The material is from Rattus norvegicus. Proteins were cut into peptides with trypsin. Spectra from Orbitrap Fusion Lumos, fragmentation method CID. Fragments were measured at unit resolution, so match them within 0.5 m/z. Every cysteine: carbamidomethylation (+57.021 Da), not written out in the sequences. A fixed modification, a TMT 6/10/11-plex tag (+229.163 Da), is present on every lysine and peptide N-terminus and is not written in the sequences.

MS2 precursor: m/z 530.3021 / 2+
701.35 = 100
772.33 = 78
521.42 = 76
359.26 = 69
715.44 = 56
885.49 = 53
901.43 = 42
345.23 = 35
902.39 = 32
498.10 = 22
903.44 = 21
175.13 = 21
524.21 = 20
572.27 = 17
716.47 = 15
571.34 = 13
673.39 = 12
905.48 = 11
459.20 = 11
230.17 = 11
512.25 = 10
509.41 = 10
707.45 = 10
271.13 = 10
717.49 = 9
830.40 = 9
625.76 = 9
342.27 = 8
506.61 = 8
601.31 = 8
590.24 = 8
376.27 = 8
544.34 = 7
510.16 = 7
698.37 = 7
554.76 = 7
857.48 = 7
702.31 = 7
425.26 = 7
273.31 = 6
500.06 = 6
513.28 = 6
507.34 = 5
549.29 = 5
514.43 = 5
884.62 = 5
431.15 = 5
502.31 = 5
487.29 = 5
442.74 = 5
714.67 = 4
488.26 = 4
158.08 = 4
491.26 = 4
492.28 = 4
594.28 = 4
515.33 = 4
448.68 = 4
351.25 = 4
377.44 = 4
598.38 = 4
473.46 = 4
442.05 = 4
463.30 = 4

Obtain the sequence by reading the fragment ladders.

Neutral mass 1058.590 Da (precursor m/z 530.3021, 2+).

Stepping through the y ions from the C-terminus, beginning from water plus a proton (19.018):
y1 175.13: +156.11 = R
y3 359.26: +184.13 = a gap consistent with A + L/I, or P + S
y5 601.31: +242.05 = a gap consistent with E + L/I, or N + Q
y6 715.44: +114.13 = N
The gap from the last y ion to the whole peptide (MH+) is 344.16, which corresponds to D with the terminal +229.16

Reading the b ions from the N-terminus, with a proton (1.007) as the start:
b1 345.23: +344.22 = D with the terminal +229.16
b2 459.20: +113.97 = N
b3 572.27: +113.07 = L/I
b4 701.35: +129.08 = E
b5 772.33: +70.98 = A
b6 885.49: +113.16 = L/I
Final b -> MH+ less water: 156.10 = R

Matched to DNLEALR, 1058.592 Da calc. Caveat: nothing in these steps tells L from I.

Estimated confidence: 98%
Assigned peaks: 158.08 -> y1-NH3, 175.13 -> y1, 271.13 -> y2-NH3, 342.27 -> y3-NH3, 345.23 -> b1, 359.26 -> y3, 431.15 -> a2, 459.20 -> b2, 521.42 -> precursor-H2O 2+, 544.34 -> a3, 572.27 -> b3, 601.31 -> y5, 673.39 -> a4, 698.37 -> y6-NH3, 701.35 -> b4, 702.31 -> b4 iso1, 715.44 -> y6, 716.47 -> y6 iso1, 772.33 -> b5, 857.48 -> a6, 885.49 -> b6